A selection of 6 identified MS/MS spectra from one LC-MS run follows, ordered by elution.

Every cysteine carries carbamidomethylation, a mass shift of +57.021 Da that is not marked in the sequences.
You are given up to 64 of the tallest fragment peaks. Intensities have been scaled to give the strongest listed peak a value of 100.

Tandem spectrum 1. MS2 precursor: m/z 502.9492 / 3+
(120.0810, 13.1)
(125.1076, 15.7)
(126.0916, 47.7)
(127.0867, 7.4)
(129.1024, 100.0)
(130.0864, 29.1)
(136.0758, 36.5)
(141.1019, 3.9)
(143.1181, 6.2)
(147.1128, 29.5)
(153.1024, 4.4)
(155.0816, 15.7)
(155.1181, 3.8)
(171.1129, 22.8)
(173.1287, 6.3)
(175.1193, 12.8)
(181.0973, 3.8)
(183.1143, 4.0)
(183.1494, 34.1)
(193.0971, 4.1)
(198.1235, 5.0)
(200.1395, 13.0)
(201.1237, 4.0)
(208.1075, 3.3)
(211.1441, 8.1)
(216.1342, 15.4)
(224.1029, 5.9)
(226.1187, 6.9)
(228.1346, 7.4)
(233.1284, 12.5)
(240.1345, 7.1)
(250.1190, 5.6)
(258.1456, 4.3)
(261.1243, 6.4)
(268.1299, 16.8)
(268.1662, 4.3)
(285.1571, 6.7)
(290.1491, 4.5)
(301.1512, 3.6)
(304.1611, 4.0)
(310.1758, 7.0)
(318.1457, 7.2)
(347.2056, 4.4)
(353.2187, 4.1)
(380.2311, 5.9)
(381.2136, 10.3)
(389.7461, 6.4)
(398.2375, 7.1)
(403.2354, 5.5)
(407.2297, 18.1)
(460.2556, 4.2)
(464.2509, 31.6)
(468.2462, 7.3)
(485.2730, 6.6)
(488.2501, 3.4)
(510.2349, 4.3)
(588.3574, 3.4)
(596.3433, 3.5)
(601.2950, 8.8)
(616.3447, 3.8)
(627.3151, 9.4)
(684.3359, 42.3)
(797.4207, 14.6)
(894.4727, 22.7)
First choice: [+42.0106]-KNISKPIGYGPYK (very likely)
Calculated monoisotopic mass: 1505.8242 Da | Explained intensity: 75% | Backbone bonds with an ion: 12 of 12 | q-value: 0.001
Interpreted peaks:
127.0867  internal-GP-28
129.1024  y1-18
130.0864  y1-17
136.0758  immonium Y
143.1181  a1
147.1128  y1
155.0816  internal-GP
171.1129  b1
173.1287  internal-IS-28
183.1143  internal-IS-18
183.1494  internal-PI-28
198.1235  internal-SK-18
200.1395  internal-NI-28
201.1237  internal-IS
211.1441  internal-PI
216.1342  internal-SK
228.1346  internal-NI
233.1284  internal-PY-28
261.1243  internal-PY
268.1299  b2-17
268.1662  internal-PIG
285.1571  b2
310.1758  y2
318.1457  internal-YGP
380.2311  b3-18
381.2136  b3-17
398.2375  b3
407.2297  y3
464.2509  y4
468.2462  b4-17
485.2730  b4
488.2501  internal-PIGYG
596.3433  b5-17
627.3151  y5
684.3359  y6
797.4207  y7
894.4727  y8

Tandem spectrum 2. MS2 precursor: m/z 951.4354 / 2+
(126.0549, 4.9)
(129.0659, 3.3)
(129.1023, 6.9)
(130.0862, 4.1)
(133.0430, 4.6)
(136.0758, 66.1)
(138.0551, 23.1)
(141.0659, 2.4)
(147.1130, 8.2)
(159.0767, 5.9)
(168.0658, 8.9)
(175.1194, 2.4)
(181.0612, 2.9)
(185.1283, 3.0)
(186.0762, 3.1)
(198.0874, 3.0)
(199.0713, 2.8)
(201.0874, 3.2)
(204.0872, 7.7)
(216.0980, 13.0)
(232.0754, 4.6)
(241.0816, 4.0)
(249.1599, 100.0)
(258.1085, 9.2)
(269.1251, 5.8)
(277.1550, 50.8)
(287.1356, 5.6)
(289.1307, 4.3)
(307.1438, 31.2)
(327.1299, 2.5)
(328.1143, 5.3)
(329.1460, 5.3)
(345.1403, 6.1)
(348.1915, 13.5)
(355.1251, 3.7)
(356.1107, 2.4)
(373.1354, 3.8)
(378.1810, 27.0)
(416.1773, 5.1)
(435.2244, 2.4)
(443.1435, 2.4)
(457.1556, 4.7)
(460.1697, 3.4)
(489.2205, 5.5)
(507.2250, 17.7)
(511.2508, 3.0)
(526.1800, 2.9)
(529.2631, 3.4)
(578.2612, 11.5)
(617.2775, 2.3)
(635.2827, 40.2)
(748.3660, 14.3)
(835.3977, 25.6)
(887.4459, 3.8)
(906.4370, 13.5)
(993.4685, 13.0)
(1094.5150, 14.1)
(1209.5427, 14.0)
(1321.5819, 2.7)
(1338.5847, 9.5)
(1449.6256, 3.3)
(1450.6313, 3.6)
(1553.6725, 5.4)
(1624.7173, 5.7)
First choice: YIASQEDTSASLGAEACK with an M+1 precursor (near certain)
Calculated monoisotopic mass: 1899.8520 Da | Explained intensity: 86% | Backbone bonds with an ion: 16 of 17 | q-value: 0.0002
Interpreted peaks:
129.0659  internal-GA
129.1023  y1-18
130.0862  y1-17
133.0430  immonium C(cam)
136.0758  immonium Y
141.0659  internal-AS-18
147.1130  y1
159.0767  internal-AS
185.1283  internal-IA
198.0874  internal-SQ-18
201.0874  internal-AE
216.0980  internal-SQ
232.0754  internal-AC
249.1599  a2
258.1085  internal-QE
269.1251  internal-ASQ-18
277.1550  b2
287.1356  internal-ASQ
289.1307  y2-18
307.1438  y2
327.1299  internal-SQE-18
329.1460  internal-GAEA
345.1403  internal-SQE
348.1915  b3
355.1251  internal-QED-18
373.1354  internal-QED
378.1810  y3
416.1773  internal-ASQE
435.2244  b4
460.1697  internal-SQED
507.2250  y4
578.2612  y5
617.2775  y6-18
635.2827  y6
748.3660  y7
835.3977  y8
906.4370  y9
993.4685  y10
1094.5150  y11
1209.5427  y12
1338.5847  y13
1449.6256  y14-17
1450.6313  y14-17 13C
1553.6725  y15
1624.7173  y16

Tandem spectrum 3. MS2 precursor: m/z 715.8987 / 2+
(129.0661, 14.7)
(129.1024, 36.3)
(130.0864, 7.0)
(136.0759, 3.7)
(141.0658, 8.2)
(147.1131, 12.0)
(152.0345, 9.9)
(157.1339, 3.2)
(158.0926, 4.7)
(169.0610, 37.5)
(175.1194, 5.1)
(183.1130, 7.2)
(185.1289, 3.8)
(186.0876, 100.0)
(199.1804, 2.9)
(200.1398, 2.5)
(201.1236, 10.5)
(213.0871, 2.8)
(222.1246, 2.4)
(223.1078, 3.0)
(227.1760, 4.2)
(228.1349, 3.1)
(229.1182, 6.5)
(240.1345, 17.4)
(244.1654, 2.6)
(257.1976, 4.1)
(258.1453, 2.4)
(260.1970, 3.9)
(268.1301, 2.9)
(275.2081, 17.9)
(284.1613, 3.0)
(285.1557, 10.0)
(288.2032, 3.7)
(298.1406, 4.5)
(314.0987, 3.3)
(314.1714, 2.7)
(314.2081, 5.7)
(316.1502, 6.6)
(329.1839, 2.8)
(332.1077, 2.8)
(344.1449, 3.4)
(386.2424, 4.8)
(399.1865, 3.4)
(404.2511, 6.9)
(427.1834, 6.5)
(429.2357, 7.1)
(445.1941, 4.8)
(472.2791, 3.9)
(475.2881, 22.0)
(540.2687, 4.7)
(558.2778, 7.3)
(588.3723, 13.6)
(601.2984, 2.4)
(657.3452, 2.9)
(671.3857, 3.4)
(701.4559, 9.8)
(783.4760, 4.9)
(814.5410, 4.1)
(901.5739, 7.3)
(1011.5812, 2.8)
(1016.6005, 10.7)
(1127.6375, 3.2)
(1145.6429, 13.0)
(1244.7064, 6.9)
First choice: GQVEDSLLIAEKK with an M+1 precursor (near certain)
Calculated monoisotopic mass: 1428.7824 Da | Explained intensity: 81% | Backbone bonds with an ion: 11 of 12 | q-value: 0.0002
Interpreted peaks:
129.1024  y1-18
130.0864  y1-17
147.1131  y1
157.1339  internal-IA-28
158.0926  a2
169.0610  b2-17
183.1130  internal-SL-18
185.1289  internal-IA
186.0876  b2
199.1804  internal-LL-28
200.1398  internal-QV-28
201.1236  internal-SL
227.1760  internal-LL
228.1349  internal-QV
229.1182  internal-VE
240.1345  internal-EK-18
257.1976  y2-18
258.1453  internal-EK
268.1301  b3-17
275.2081  y2
285.1557  b3
298.1406  internal-DSL-18
314.0987  internal-EDS-18
314.1714  internal-IAE
314.2081  internal-SLL
316.1502  internal-DSL
329.1839  internal-AEK
332.1077  internal-EDS
344.1449  internal-VED
386.2424  y3-18
404.2511  y3
429.2357  internal-DSLL
445.1941  internal-EDSL
475.2881  y4
588.3723  y5
701.4559  y6
814.5410  y7
901.5739  y8
1016.6005  y9
1127.6375  y10-18
1145.6429  y10
1244.7064  y11

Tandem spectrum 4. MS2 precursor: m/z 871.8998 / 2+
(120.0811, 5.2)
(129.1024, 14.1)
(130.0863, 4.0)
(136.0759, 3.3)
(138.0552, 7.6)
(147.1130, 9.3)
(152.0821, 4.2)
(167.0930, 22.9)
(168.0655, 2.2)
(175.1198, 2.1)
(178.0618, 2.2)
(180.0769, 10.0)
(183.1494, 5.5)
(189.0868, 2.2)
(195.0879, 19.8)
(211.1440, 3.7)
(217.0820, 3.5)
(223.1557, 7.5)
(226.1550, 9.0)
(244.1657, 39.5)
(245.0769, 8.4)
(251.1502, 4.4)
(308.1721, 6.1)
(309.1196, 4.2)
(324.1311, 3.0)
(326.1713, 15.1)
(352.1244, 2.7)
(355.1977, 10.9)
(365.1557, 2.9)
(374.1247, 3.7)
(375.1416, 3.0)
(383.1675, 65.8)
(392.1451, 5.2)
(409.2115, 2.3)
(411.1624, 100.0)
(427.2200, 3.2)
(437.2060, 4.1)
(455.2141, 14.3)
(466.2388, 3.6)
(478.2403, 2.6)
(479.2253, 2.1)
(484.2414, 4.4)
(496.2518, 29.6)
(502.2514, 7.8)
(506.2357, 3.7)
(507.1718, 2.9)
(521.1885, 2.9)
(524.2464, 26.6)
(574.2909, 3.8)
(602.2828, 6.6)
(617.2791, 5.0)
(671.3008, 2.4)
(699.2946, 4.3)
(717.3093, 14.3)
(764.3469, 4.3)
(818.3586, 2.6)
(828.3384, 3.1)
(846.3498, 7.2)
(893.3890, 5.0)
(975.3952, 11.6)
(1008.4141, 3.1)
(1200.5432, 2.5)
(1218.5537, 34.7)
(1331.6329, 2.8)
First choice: SEGHIPLDEFDEEPK with an M+1 precursor (near certain)
Calculated monoisotopic mass: 1740.7843 Da | Explained intensity: 84% | Backbone bonds with an ion: 10 of 14 | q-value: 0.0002
Interpreted peaks:
120.0811  immonium F
129.1024  y1-18
130.0863  y1-17
147.1130  y1
167.0930  internal-GH-28
183.1494  internal-IP-28
189.0868  a2
195.0879  internal-GH
211.1440  internal-IP
217.0820  b2
223.1557  internal-HI-28
226.1550  y2-18
244.1657  y2
245.0769  internal-DE
251.1502  internal-HI
308.1721  internal-GHI
324.1311  internal-EGH
326.1713  internal-PLD
355.1977  y3-18
383.1675  a4
392.1451  internal-DEF
411.1624  b4
455.2141  internal-PLDE
484.2414  y4-18
496.2518  a5
502.2514  y4
506.2357  b5-18
507.1718  internal-DEFD
521.1885  internal-EFDE
524.2464  b5
602.2828  internal-PLDEF
617.2791  y5
717.3093  internal-PLDEFD
764.3469  y6
893.3890  y7
1008.4141  y8
1200.5432  y10-18
1218.5537  y10
1331.6329  y11

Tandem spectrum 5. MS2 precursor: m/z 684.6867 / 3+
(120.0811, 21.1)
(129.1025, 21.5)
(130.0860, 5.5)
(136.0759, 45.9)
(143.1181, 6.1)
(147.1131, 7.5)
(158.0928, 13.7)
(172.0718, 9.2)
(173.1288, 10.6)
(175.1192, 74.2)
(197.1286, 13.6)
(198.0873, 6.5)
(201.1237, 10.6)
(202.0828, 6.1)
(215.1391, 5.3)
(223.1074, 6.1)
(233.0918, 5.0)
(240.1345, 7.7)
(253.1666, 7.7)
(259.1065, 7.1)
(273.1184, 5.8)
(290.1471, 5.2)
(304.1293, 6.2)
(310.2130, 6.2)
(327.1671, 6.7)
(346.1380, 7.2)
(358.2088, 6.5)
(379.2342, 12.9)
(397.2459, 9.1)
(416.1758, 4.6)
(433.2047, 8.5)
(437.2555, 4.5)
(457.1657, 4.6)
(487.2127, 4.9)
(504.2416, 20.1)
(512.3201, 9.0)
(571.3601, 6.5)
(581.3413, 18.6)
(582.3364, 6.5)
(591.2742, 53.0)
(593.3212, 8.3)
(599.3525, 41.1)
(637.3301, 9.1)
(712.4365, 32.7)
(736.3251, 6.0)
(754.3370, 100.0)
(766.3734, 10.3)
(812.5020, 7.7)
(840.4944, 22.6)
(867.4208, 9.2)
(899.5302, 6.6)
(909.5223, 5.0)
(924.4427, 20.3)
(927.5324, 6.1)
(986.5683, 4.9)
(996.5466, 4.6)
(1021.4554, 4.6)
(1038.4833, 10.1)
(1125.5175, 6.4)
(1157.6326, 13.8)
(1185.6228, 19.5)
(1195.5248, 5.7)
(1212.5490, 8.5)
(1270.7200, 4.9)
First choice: IRELSIQSSNGIYSAE[+14.0157]DR (very likely)
Calculated monoisotopic mass: 2051.0283 Da | Explained intensity: 77% | Backbone bonds with an ion: 14 of 17 | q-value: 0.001
Interpreted peaks:
136.0759  immonium Y
158.0928  y1-17
172.0718  internal-NG
173.1288  internal-LS-28
175.1192  y1
201.1237  internal-LS
202.0828  internal-SN
253.1666  b2-17
259.1065  internal-SNG
273.1184  y2-17
290.1471  y2
346.1380  internal-SSNG
416.1758  y3-17
433.2047  y3
487.2127  y4-17
504.2416  y4
512.3201  b4
571.3601  a5
581.3413  b5-18
591.2742  y5
593.3212  b11(2+)
599.3525  b5
712.4365  b6
736.3251  y6-18
754.3370  y6
812.5020  a7
840.4944  b7
867.4208  y7
899.5302  a8
909.5223  b8-18
924.4427  y8
927.5324  b8
996.5466  b9-18
1021.4554  y9-17
1038.4833  y9
1125.5175  y10
1157.6326  a11
1185.6228  b11
1195.5248  y11-17
1212.5490  y11

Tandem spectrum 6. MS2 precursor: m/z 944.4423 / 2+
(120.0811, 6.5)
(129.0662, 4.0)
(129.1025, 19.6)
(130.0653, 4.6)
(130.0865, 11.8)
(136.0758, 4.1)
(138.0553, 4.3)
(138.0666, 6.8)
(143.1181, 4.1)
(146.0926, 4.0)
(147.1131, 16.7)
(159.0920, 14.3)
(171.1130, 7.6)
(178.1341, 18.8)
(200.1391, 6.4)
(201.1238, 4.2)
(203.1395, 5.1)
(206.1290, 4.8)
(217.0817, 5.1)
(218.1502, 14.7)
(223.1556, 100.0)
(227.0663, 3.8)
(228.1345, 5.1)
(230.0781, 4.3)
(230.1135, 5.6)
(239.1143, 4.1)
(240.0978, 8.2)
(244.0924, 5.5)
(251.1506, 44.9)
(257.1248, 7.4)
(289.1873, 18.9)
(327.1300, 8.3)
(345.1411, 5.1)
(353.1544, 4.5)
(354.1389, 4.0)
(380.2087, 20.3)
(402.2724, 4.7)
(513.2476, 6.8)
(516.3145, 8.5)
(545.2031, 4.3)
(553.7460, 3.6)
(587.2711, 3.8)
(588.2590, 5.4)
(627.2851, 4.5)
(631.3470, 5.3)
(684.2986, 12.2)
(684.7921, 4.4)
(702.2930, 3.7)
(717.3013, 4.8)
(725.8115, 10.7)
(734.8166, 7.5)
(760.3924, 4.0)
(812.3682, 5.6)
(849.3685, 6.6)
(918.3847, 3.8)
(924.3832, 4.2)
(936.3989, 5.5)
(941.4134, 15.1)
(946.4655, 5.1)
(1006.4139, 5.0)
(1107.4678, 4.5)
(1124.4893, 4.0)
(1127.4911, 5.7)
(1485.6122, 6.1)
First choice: HIFDNGQEWEDNIAAK with an M+1 precursor (near certain)
Calculated monoisotopic mass: 1885.8595 Da | Explained intensity: 63% | Backbone bonds with an ion: 12 of 15 | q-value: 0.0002
Interpreted peaks:
120.0811  immonium F
129.1025  y1-18
130.0865  y1-17
147.1131  y1
159.0920  immonium W
200.1391  y2-18
201.1238  y2-17
218.1502  y2
223.1556  a2
228.1345  internal-NI
230.0781  internal-DN
251.1506  b2
289.1873  y3
380.2087  b3-18
402.2724  y4
513.2476  b4
516.3145  y5
545.2031  internal-WEDN
627.2851  b5
631.3470  y6
760.3924  y7
812.3682  b7
924.3832  b8-17
941.4134  b8
946.4655  y8
1127.4911  b9
1485.6122  b12

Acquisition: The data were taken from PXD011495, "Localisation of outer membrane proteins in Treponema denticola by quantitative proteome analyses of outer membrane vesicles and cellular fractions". The sample derives from Treponema denticola ATCC 35405. The sample: strain: ATCC 35405. Digest: trypsin. For these measurements the instrument was Q Exactive and fragmentation was done by HCD.